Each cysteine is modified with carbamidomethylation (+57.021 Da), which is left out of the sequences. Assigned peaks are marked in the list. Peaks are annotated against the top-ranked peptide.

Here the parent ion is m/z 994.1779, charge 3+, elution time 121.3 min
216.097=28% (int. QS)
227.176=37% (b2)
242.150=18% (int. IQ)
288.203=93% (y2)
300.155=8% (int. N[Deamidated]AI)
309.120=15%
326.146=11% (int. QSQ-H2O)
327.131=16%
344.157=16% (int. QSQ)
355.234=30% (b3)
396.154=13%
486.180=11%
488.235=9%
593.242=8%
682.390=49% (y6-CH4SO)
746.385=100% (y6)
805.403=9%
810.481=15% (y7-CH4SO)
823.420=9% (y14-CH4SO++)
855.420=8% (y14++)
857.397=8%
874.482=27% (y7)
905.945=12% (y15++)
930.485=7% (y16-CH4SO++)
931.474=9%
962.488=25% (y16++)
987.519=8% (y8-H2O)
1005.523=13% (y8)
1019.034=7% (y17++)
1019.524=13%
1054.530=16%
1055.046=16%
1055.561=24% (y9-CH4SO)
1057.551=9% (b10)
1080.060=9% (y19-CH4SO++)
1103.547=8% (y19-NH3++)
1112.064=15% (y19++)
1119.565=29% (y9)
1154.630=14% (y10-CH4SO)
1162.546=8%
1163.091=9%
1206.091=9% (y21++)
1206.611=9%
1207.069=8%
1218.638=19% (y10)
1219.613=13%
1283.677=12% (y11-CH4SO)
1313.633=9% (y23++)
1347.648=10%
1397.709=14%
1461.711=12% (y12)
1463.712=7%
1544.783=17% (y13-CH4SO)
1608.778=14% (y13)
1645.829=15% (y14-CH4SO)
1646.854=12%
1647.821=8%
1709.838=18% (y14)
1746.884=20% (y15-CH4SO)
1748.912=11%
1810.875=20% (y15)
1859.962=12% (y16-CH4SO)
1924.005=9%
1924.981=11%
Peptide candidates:
1) LIQSQSTN[Deamidated]AILTTFNEVNMKPVM[Oxidation]DLR | 0.90
PTMs: deamidation on N8 and oxidation on M23; Molecular formula: C128H214N34O43S2; Mass error: +2.5 ppm; Intensity explained: 75%; Species: Cupriavidus metallidurans; Observed mass: 2979.512 Da

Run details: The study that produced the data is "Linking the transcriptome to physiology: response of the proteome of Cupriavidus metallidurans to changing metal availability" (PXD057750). The sample was taken from Cupriavidus metallidurans CH34. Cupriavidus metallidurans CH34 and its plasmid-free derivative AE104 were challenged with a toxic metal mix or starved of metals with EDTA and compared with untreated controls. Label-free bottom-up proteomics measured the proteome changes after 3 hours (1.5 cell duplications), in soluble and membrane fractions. Digested with trypsin. Fragmentation was carried out by HCD, with Orbitrap Exploris 480 as the instrument.